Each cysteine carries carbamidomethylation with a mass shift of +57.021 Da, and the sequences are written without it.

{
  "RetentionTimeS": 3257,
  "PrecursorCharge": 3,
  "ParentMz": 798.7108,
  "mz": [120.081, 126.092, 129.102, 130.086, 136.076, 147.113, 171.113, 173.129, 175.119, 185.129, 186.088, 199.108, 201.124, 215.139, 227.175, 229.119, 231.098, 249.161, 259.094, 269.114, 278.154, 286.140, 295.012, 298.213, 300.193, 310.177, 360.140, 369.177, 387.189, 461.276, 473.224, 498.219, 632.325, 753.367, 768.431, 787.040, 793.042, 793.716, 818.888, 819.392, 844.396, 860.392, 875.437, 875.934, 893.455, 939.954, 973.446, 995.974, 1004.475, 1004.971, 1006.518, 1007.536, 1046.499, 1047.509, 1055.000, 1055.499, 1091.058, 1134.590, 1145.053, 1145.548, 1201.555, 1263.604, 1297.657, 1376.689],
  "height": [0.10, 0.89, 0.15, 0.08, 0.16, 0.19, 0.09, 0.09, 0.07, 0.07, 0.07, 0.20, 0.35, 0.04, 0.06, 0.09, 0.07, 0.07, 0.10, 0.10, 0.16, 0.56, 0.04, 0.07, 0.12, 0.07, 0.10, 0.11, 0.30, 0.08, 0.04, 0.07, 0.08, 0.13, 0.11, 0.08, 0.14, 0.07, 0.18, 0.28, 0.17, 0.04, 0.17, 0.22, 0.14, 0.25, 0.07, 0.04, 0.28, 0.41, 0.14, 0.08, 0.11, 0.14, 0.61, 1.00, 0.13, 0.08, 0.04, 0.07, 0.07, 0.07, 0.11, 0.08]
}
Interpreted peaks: y1 = 147.11 | y2 = 278.15 | y10 = 1263.60 | y11 = 1376.69 | y12^2 = 753.37 | y13^2 = 818.89 | y14^2 = 875.44 | y15^2 = 939.95 | y16^2 = 1004.48 | y17^2 = 1055.00 | b2 = 286.14 | b3 = 387.19 | y1-H2O = 129.10 | y1-NH3 = 130.09 | b2-NH3 = 269.11 | b3-H2O = 369.18 | b4-H2O = 498.22 | p-NH3^3 = 793.04 | int. TEE = 360.14 | int. TEEL = 473.22 | y13^2 13C = 819.39 | y14^2 13C = 875.93 | y16^2 13C = 1004.97 | y17^2 13C = 1055.50
Possible peptides:
- (ac)-DKTEELMELTDEQRNELMK [highly likely]
Formula: C98H164N26O39S2; Theoretical neutral mass: 2393.1090 Da; Explained intensity: 55%; Bond coverage: 10 of 18; Protein match: Ubiquitin carboxyl-terminal hydrolase 47 (USP47, Q96K76); Protein's organism: Homo sapiens; Observed mass: 2393.111 Da

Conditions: The sample comes from Homo sapiens. Enzymatic digestion was performed using trypsin. Fragmentation used: HCD.